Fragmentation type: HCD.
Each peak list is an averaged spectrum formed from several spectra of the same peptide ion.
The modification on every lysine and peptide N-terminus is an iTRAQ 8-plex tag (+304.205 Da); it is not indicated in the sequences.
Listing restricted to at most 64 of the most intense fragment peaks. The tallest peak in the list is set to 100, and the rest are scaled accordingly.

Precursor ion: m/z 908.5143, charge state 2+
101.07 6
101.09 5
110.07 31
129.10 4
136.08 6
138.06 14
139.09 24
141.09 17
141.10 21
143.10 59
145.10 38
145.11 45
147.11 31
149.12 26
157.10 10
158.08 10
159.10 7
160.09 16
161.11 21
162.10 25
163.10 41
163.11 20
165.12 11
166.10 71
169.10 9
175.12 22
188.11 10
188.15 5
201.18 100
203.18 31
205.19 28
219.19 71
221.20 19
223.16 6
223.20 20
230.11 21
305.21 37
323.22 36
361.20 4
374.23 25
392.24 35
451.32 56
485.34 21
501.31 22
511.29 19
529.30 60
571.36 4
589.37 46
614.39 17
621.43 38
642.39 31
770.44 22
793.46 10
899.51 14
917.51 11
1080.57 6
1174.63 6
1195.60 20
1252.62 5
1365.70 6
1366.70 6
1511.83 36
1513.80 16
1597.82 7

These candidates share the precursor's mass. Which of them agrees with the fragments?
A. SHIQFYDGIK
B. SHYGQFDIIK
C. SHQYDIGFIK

Chosen: A (SHIQFYDGIK). How many b and y ions match? 12 for A, 5 for B and 5 for C.

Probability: 0.99
Matched peaks: y1 at 451.32, y3 at 621.43, y5 at 899.51, b1 at 392.24, b2 at 529.30, b3 at 642.39, b4 at 770.44, b5 at 917.51, b6 at 1080.57, b7 at 1195.60, b8 at 1252.62, b9 at 1365.70, b2-18 at 511.29, a2 at 501.31, a3 at 614.39, imm. Q at 101.07, imm. H at 110.07, imm. Y at 136.08, intact tag at 305.21, b9 M+1 at 1366.70